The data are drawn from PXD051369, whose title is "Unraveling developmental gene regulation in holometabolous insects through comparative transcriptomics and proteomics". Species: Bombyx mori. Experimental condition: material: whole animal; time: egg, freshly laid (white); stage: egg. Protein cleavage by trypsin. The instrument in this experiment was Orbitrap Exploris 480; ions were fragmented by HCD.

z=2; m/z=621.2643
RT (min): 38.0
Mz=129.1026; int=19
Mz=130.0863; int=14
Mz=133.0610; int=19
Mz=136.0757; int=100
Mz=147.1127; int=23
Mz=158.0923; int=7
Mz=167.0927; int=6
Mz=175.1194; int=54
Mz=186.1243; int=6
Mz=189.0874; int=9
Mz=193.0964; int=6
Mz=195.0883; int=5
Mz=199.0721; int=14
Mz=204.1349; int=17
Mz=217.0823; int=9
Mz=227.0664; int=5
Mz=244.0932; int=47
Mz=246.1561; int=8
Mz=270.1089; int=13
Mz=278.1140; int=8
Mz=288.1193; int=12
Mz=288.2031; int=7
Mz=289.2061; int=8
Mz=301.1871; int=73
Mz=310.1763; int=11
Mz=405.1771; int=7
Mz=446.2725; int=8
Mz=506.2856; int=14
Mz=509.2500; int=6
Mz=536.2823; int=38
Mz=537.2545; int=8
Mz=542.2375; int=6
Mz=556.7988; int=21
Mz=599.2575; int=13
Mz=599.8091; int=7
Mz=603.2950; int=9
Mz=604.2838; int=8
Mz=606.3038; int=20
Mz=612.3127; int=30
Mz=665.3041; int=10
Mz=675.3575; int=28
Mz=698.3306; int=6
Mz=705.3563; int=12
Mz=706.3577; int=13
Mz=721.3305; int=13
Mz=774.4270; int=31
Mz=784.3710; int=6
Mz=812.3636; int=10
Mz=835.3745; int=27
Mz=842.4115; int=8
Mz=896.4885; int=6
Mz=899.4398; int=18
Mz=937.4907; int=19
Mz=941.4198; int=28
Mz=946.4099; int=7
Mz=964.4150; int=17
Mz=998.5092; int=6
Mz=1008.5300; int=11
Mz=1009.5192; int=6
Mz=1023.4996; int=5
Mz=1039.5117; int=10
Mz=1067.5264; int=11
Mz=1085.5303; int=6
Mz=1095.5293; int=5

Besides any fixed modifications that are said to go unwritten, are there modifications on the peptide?
Reportable modification: yes; carbamidomethylation on C7.

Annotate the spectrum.
* 136.0757 = Imm-Y
* 158.0923 = y1-NH3
* 175.1194 = y1
* 246.1561 = y2
* 278.1140 = b3
* 446.2725 = y4
* 606.3038 = y5
* 721.3305 = y6
* 835.3745 = y7
* 946.4099 = y8-H2O
* 964.4150 = y8

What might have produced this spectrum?
GGYENDC(cam)SLAR (high)

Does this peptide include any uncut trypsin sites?
The peptide contains none.

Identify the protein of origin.
Pyruvate dehydrogenase phosphatase regulatory subunit, mitochondrial (A0A8R1WL89), residues 581 to 591; number of other genes with the same peptide: 1.

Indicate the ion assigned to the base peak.
The signal at m/z 136.0757 corresponds to Imm-Y, namely the immonium ion of tyrosine.

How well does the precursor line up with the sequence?
Error -0.2 ppm vs. calculated m/z 621.2644.